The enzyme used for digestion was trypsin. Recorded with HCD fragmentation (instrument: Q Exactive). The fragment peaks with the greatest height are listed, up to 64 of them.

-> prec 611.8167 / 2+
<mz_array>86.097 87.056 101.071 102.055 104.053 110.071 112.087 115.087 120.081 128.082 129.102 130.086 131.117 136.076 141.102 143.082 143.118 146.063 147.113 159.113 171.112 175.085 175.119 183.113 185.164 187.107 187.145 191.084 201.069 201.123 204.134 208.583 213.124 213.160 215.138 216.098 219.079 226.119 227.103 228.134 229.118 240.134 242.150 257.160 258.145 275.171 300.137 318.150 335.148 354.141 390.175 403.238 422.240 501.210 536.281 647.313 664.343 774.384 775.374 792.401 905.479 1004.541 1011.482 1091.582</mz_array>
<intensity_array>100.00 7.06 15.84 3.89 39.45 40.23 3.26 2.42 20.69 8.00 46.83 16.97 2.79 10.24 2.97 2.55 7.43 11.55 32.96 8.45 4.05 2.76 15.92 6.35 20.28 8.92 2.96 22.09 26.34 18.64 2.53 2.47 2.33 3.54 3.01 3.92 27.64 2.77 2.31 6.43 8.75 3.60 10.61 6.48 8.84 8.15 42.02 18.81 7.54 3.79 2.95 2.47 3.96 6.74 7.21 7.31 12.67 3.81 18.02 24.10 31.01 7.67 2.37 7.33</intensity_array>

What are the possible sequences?
MSVIQQNFQK (high)

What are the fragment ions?
immonium L/I 86.097
immonium N 87.056
immonium Q 101.071
immonium M 104.053
immonium F 120.081
y1-18 129.102
y1-17 130.086
y1 147.113
internal SV-28 159.113
internal VI-28 185.164
internal SV 187.107
a2 191.084
b2-18 201.069
internal VI 213.160
b2 219.079
internal IQ 242.150
y2-18 257.160
y2-17 258.145
y2 275.171
b3-18 300.137
b3 318.150
internal QNF 390.175
y3 422.240
y4 536.281
y5-17 647.313
y5 664.343
y6-17 775.374
y6 792.401
y7 905.479
y8 1004.541
y9 1091.582

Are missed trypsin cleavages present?
None present.

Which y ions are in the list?
y1, y2, y3, y4, y5, y6, y7, y8 and y9.

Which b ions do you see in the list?
b2 and b3.